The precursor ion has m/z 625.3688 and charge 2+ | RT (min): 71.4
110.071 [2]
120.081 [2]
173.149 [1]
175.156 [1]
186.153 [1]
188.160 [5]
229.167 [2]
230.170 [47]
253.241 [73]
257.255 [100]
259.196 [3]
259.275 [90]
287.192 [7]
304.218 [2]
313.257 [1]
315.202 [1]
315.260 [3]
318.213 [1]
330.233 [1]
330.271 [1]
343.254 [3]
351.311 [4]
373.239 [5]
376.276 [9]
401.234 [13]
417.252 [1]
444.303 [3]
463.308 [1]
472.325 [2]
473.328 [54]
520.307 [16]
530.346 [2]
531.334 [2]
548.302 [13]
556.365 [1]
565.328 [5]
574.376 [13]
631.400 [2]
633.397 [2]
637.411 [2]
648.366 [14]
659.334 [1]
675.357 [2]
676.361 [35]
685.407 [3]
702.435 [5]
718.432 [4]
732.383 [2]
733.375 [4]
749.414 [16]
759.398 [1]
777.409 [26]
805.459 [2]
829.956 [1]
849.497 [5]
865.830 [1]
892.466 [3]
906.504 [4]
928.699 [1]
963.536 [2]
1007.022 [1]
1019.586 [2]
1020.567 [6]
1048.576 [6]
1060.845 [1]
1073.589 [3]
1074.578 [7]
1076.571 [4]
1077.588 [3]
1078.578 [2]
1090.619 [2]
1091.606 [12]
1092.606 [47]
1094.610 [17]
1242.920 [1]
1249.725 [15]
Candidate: [TMT6plex]-GNFQTPK[TMT6plex] [99%]
Molecular formula: C51[13C]8H94N12[15N]2O15
Precursor error: -0.1 ppm
Matched intensity: 40%
Bond coverage: 6 of 6
Protein match: Glutamate synthase (NADPH/NADH) (MGAL_10B036620, A0A8B6CAD4)
Position in protein: 684-690
Fragment matches: 120.08 imm. F, 230.17 cleaved tag, 259.20 a1, 287.19 b1, 373.24 a2, 376.28 y1, 401.23 b2, 473.33 y2, 520.31 a3, 548.30 b3, 556.37 y3-H2O, 574.38 y3, 648.37 a4, 659.33 b4-NH3, 676.36 b4, 685.41 y4-NH3, 702.44 y4, 749.41 a5, 759.40 b5-H2O, 777.41 b5, 849.50 y5, 1249.73 prec
Probably mixed in: [TMT6plex]-LTSPTGSK[TMT6plex], charge 2, m/z 624.88; its peaks: 444.30 b2, 463.31 y2, 531.33 b3, 718.43 y5, 805.46 y6, 906.50 y7

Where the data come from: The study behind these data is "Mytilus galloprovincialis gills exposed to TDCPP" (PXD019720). The biological source of the sample is Mytilus galloprovincialis. Sample conditions: run type: fraction series; material: gills; mixed conditions: control, solvent control (acetone) and TDCPP 10 µg/L at 7 and 28 days; extract: high pH reversed-phase peptide fraction; fraction: fraction 6. Protease for the digest: trypsin. The instrument used was LTQ Orbitrap Elite.